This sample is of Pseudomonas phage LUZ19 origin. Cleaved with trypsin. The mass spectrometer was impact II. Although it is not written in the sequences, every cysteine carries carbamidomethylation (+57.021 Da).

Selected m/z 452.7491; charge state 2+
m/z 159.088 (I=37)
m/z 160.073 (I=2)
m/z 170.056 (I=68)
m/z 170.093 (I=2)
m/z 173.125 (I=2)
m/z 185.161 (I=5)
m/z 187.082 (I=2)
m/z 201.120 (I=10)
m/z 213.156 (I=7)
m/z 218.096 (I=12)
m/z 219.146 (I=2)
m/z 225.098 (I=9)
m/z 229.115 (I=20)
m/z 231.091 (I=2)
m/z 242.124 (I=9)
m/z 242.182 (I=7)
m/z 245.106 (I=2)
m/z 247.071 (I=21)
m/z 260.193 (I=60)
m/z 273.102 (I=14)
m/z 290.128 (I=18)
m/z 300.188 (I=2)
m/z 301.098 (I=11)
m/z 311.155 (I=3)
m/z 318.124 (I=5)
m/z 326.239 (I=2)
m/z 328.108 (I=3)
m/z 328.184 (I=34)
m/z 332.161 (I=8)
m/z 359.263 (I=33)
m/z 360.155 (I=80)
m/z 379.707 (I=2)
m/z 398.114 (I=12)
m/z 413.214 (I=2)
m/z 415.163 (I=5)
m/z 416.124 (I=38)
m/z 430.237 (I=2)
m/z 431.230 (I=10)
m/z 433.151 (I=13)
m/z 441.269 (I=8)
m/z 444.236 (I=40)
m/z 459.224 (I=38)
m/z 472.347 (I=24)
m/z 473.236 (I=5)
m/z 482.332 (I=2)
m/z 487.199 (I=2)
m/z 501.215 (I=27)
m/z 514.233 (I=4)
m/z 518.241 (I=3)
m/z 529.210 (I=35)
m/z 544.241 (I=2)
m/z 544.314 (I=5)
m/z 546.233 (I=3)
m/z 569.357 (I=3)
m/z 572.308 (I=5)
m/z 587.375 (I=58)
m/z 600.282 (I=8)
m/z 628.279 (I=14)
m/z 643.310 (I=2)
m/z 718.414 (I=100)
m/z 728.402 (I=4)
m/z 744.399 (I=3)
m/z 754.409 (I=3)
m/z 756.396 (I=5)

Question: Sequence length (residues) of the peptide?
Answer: It has 7 residues.

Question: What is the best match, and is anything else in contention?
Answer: {"WMDIVLK": "firm, 99%"}

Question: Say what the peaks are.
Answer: 718.41 = y6, 360.16 = int(MDI), 260.19 = y2, 587.38 = y5, 444.24 = prec-NH3^2, 459.22 = int(MDIV), 159.09 = imm. W, 328.18 = int(DIV), 359.26 = y3, 472.35 = y4, 290.13 = a2, 433.15 = b3, 441.27 = int(DIVL), 318.12 = b2, 518.24 = a4, 569.36 = y5-H2O, 546.23 = b4, 326.24 = int(IVL)